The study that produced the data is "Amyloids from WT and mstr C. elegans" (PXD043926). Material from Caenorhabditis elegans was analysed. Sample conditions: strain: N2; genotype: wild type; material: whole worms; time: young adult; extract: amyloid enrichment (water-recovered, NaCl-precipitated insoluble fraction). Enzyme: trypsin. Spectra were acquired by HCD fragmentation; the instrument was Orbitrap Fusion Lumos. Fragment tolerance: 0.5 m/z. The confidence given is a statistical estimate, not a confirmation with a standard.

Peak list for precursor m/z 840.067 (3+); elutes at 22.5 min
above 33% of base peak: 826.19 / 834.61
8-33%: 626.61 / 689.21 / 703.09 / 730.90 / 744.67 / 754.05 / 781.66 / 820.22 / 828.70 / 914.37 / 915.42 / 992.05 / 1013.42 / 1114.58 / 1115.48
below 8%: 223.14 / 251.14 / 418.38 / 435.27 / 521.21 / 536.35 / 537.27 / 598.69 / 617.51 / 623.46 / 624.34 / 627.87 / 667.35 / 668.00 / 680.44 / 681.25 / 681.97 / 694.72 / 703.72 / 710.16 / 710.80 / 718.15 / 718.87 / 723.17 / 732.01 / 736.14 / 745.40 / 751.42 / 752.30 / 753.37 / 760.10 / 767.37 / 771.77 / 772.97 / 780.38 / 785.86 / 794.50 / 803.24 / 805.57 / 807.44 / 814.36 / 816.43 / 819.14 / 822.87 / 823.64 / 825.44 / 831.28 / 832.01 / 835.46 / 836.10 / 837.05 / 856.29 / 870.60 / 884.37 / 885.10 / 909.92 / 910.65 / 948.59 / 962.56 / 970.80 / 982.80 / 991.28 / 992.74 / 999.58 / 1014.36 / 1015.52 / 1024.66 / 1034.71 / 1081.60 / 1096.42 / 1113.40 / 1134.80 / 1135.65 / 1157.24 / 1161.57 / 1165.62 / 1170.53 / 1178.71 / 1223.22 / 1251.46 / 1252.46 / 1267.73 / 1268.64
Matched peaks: a2 at 223.14; b2 at 251.14; y3 at 435.27; y4 at 536.35; b4 at 537.27; y10²⁺ at 626.61; b10²⁺ at 703.09; y6 at 751.42; b6 at 856.29; y7 at 914.37; y7 M+1 at 915.42; y8 at 1013.42; y8 M+1 at 1014.36; b8 at 1081.60; y9 at 1114.58; y9 M+1 at 1115.48
Proposed sequence: YSDK(+43.01)YRPQWHTVYQSTPYR
Assignment confidence: 85%
Mods: carbamylation on K4
Backbone bonds with an ion: 11 of 18
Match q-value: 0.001
From protein: Uncharacterized protein (CELE_R13H4.2, A5Z2W3)
Position in protein: 46-64